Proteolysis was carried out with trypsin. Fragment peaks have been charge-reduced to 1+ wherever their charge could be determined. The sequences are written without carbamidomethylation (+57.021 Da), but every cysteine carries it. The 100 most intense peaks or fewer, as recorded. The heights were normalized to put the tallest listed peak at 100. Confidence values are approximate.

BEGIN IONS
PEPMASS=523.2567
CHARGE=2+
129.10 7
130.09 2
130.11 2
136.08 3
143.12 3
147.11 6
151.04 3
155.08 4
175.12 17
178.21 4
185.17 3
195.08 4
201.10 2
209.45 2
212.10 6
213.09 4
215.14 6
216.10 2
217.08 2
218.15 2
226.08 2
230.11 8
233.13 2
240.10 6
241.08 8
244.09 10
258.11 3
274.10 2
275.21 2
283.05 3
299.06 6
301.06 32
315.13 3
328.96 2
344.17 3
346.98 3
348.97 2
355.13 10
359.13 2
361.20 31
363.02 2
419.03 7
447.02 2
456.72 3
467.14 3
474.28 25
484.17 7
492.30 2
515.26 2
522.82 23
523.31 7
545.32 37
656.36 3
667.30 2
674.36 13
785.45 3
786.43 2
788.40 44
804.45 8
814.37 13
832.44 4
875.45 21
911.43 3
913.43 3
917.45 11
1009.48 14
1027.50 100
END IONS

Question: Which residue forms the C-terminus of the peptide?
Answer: Arginine (R)

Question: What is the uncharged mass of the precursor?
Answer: The value is 1044.499 Da, the product of (m/z − 1.00728) and 2.

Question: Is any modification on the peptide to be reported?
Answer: None to report.

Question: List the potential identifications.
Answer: QENEALWR (99%)

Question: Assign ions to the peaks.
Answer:
175.12  y1
216.10  EN-CO internal
226.08  EN-H2O internal
230.11  a2
240.10  b2-H2O
241.08  b2-NH3
244.09  EN internal
258.11  b2
315.13  NEA internal
344.17  y2-NH3
355.13  b3-NH3
361.20  y2
474.28  y3
484.17  b4-NH3
545.32  y4
656.36  y5-H2O
667.30  b6-H2O
674.36  y5
788.40  y6
917.45  y7

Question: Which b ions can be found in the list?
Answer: b2.

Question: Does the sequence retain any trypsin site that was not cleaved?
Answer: Missed cleavages: none.